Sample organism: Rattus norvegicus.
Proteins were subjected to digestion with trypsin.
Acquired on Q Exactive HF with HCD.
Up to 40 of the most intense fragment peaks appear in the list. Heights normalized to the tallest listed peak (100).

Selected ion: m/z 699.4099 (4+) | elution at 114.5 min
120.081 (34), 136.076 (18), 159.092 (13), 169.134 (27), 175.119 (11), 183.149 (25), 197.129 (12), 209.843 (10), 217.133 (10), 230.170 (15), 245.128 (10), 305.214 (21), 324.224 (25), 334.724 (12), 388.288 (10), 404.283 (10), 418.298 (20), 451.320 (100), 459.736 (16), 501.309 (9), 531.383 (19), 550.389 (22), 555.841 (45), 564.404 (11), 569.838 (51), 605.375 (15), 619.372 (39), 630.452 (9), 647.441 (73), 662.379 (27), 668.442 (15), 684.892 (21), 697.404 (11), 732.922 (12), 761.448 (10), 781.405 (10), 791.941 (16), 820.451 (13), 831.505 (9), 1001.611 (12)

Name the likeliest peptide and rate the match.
{"[+304.2071]-LLHYLGHVMVNGPTTPIPVK[+304.2071]": "very likely"}

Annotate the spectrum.
451.32: y1+
647.44: y3+
569.84: b7++
619.37: b8++
169.13: internal PV-CO
324.22: y3++
550.39: y2+
305.21: whole tag
684.89: b9++
418.30: b1+
531.38: b2+
136.08: immonium Y
668.44: b3+
334.72: b3++
197.13: internal PV
1001.61: b6+
501.31: b6++
831.51: b4+